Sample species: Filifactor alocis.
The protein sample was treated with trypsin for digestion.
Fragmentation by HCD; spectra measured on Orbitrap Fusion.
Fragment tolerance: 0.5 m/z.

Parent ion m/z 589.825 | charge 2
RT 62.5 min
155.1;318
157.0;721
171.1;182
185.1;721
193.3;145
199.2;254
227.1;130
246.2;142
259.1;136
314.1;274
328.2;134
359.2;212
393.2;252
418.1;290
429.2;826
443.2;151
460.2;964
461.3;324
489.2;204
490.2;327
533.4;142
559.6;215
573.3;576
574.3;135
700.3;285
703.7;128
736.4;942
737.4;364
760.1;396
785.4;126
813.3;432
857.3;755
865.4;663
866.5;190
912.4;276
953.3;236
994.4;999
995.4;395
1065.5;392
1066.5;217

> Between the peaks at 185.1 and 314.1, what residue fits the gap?
It works out to 129.0, which fits glutamate (E) (residue mass 129.0).

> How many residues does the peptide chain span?
Residues: 10.

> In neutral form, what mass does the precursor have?
1177.635 Da; that is (m/z − 1.00728) times 2.

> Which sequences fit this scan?
LAEEYITIAR (confidence 99%)

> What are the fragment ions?
246.2 is y2 +AR, 359.2 is y3 +I, 460.2 is y4 +T, 573.3 is y5 +I, 736.4 is y6 +Y, 865.4 is y7 +E, 994.4 is y8 +E, 1065.5 is y9 +A, 533.4 is y9^2, 185.1 is b2 +LA, 314.1 is b3 +E, 443.2 is b4 +E, 157.0 is a2 or y1-18, 461.3 is y4 isotope, 574.3 is y5 isotope, 737.4 is y6 isotope, 866.5 is y7 isotope, 995.4 is y8 isotope, 1066.5 is y9 isotope